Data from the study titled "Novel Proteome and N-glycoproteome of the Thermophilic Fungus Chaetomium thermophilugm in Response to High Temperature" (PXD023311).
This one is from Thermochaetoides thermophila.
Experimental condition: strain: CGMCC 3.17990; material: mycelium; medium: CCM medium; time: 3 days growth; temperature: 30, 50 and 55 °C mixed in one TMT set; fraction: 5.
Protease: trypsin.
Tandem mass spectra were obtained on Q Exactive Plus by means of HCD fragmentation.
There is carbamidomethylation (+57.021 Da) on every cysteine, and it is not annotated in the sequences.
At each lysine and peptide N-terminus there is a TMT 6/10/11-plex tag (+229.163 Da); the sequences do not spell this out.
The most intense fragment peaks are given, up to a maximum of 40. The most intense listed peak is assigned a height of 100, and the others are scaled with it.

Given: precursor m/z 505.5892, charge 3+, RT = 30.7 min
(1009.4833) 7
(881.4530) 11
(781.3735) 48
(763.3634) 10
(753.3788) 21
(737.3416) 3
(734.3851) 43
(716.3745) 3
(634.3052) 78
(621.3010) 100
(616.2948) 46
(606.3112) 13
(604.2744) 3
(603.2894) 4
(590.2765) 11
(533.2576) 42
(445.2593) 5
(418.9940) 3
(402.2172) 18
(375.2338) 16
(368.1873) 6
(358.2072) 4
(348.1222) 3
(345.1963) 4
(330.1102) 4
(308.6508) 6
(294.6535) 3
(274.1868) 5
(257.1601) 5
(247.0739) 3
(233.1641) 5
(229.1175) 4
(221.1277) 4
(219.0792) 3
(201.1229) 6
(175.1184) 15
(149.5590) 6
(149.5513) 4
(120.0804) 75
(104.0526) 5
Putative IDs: {"DGMTFLDMTVR": "almost certain"}
Modifications: only the fixed ones; Chemical formula: C62[13C]4H108N15[15N]O20S2; Calculated mass: 1513.7472 Da; Explained intensity: 91%; Organism: Chaetomium thermophilum; Order not shown by the fragments: none
Peak identities:
104.0526 M immonium
120.0804 F immonium
175.1184 y1
201.1229 internal TV
219.0792 internal DM-CO
229.1175 internal LD
247.0739 internal DM
257.1601 y2-NH3
274.1868 y2
330.1102 internal DMT-H2O
345.1963 b1
348.1222 internal DMT
358.2072 y3-NH3
375.2338 y3
402.2172 b2
533.2576 b3
603.2894 y5-H2O
604.2744 y5-NH3
606.3112 a4
616.2948 b4-H2O
621.3010 y5
634.3052 b4
716.3745 y6-H2O
734.3851 y6
753.3788 a5
763.3634 b5-H2O
781.3735 b5
881.4530 y7
1009.4833 b7